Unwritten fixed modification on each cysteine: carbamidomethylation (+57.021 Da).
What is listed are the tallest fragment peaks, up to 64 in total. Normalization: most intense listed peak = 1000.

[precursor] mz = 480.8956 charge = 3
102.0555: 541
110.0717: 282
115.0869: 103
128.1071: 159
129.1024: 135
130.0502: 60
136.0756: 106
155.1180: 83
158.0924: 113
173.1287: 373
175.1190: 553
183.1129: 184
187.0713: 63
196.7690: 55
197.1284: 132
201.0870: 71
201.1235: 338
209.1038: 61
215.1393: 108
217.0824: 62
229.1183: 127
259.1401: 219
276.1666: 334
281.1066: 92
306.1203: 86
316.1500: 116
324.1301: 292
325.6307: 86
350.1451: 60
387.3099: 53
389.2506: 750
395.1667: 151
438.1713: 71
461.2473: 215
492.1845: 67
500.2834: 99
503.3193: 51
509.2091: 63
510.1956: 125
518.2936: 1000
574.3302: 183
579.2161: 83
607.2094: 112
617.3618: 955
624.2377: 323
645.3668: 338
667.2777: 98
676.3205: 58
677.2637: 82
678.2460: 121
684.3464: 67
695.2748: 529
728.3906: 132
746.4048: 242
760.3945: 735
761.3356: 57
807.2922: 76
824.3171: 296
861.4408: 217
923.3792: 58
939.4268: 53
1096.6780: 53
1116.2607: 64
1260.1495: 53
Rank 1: ADHADNAEVEITR
P(correct): 99%
Mods: none; Precursor mass error: +0.6 ppm; Explained intensity: 66%; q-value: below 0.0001
Labelled peaks:
y1	175.1190
y2	276.1666
y3	389.2506
y4	518.2936
y5	617.3618
y6	746.4048
b2	187.0713
b3	324.1301
b4	395.1667
b5	510.1956
b6	624.2377
b7	695.2748
b8	824.3171
b9	923.3792
y1-NH3	158.0924
y2-NH3	259.1401
y4-H2O	500.2834
y6-H2O	728.3906
y12-H2O²⁺	676.3205
b3-H2O	306.1203
b5-H2O	492.1845
b6-NH3	607.2094
b7-H2O	677.2637
b7-NH3	678.2460
b8-NH3	807.2922
a7	667.2777
internal IT-H2O	197.1284
internal AE	201.0870
internal HA	209.1038
internal IT	215.1393
internal EV	229.1183
internal HADN	438.1713
imm E	102.0555
imm H	110.0717
Apparently also in the isolation window: VTDALNATR (2+), giving b2 201.1235, b3 316.1500, y4 461.2473, y5 574.3302, y6 645.3668, y7 760.3945, y8 861.4408

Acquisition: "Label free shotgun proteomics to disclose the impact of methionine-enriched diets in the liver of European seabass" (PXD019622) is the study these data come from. The sample was obtained from Dicentrarchus labrax. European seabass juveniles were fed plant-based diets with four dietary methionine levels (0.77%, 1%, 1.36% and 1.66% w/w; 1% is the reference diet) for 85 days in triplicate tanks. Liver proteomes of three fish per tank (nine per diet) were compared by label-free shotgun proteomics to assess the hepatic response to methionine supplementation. Sample conditions: material: liver; time: 85 days of feeding. Protease: trypsin. Spectrometer: Q Exactive.